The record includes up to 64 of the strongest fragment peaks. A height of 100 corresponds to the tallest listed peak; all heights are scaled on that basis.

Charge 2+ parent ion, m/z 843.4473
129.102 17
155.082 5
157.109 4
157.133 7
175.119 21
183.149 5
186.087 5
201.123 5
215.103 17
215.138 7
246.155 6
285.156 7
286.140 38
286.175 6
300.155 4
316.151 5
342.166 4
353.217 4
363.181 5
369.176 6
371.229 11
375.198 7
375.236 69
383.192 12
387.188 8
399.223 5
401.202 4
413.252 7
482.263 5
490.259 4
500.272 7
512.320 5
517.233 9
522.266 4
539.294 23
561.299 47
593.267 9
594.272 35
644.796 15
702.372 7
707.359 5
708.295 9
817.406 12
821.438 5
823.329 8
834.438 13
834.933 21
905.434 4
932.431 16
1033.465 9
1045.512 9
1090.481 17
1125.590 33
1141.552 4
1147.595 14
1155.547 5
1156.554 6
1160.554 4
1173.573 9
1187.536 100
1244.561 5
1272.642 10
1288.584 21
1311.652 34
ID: RGPIDTGSLLDAN[+0.9840]TVR
How sure: 80%
Next best: none in contention
Measured neutral mass: 1684.880 Da
Marked peaks: {"175.119": "y1", "375.236": "y3", "490.259": "y4", "561.299": "y5", "1147.595": "y11", "539.294": "b5", "1125.590": "b11", "1311.652": "b13", "157.109": "y1-H2O", "522.266": "b5-NH3", "834.438": "prec-H2O²⁺", "834.933": "prec-NH3²⁺", "300.155": "LDA internal", "316.151": "N[+0.9840]TV internal", "371.229": "GSLL internal", "383.192": "GPID internal", "387.188": "IDTG internal"}

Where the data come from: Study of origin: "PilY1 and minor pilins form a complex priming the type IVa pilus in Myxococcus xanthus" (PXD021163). Species sampled: Myxococcus xanthus DK 1622. Proteins were subjected to digestion with trypsin. The mass spectrometer was Q Exactive.